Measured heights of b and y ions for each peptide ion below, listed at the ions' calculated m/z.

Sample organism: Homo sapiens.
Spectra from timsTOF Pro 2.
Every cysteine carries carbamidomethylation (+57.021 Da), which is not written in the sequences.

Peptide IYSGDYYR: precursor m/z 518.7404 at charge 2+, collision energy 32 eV
923.389 ... 44 y7
760.326 ... 100 y6
673.294 ... 18 y5
616.273 ... 39 y4
501.246 ... 36 y3

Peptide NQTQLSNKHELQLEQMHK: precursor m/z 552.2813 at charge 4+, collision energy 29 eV
1293.655 ... 32 b11
1292.642 ... 39 y10
1180.571 ... 42 b10
1155.583 ... 9 y9
1026.540 ... 31 y8
913.456 ... 25 y7
896.453 ... 86 b15^2+
867.951 ... 22 y14^2+
832.424 ... 46 b14^2+
811.409 ... 29 y13^2+
785.397 ... 56 y6
767.902 ... 76 b13^2+
711.360 ... 53 b12^2+
710.872 ... 25 y11^2+
672.331 ... 39 b6
672.313 ... 25 y5
647.331 ... 25 b11^2+
646.824 ... 55 y10^2+
578.295 ... 99 y9^2+
543.271 ... 76 y4
526.268 ... 42 b9^2+
513.774 ... 61 y8^2+
457.738 ... 100 b8^2+
415.212 ... 59 y3
393.202 ... 49 y6^2+
284.172 ... 21 y2

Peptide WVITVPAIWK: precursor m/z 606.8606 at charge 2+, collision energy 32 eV
1026.635 ... 26 y9
927.566 ... 100 y8
814.482 ... 73 y7
713.434 ... 11 y6
614.366 ... 95 y5
599.355 ... 52 b5
517.313 ... 62 y4
500.287 ... 43 b4
446.276 ... 77 y3
399.239 ... 12 b3
333.192 ... 64 y2
286.155 ... 46 b2

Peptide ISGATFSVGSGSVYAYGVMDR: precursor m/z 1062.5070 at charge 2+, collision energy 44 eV
1694.784 ... 21 y16
1604.759 ... 20 b17
1547.738 ... 63 b16
1547.716 ... 40 y15
1460.684 ... 79 y14
1384.674 ... 10 b15
1361.615 ... 64 y13
1313.637 ... 9 b14
1304.594 ... 59 y12
1217.562 ... 41 y11
1160.541 ... 11 y10
1150.574 ... 25 b13
1073.508 ... 21 y9
1051.505 ... 11 b12
974.440 ... 46 y8
964.473 ... 49 b11
907.452 ... 49 b10
820.420 ... 24 b9
811.377 ... 57 y7
763.398 ... 58 b8
740.340 ... 66 y6
664.330 ... 9 b7
577.298 ... 55 b6
577.276 ... 100 y5
520.255 ... 21 y4
430.230 ... 26 b5
421.186 ... 51 y3
329.182 ... 77 b4
290.146 ... 45 y2
258.145 ... 36 b3

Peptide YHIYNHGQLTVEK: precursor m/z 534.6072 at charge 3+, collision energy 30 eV
1126.543 ... 34 b9
1013.459 ... 13 b8
911.495 ... 23 y8
774.436 ... 52 y7
691.320 ... 34 b5
651.346 ... 47 y11^2+
614.299 ... 31 b10^2+
594.804 ... 21 y10^2+
589.356 ... 53 y5
563.775 ... 34 b9^2+
513.272 ... 43 y9^2+
507.233 ... 100 b8^2+
456.251 ... 62 y8^2+
414.214 ... 39 b3
375.224 ... 10 y3
301.130 ... 66 b2
276.155 ... 69 y2

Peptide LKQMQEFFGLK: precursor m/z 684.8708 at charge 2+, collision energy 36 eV
1127.555 ... 35 y9
1109.545 ... 44 b9
999.497 ... 100 y8
905.455 ... 41 b7
868.456 ... 48 y7
740.398 ... 41 y6
629.344 ... 53 b5
611.355 ... 74 y5
501.285 ... 40 b4
464.287 ... 40 y4
370.245 ... 12 b3
317.218 ... 98 y3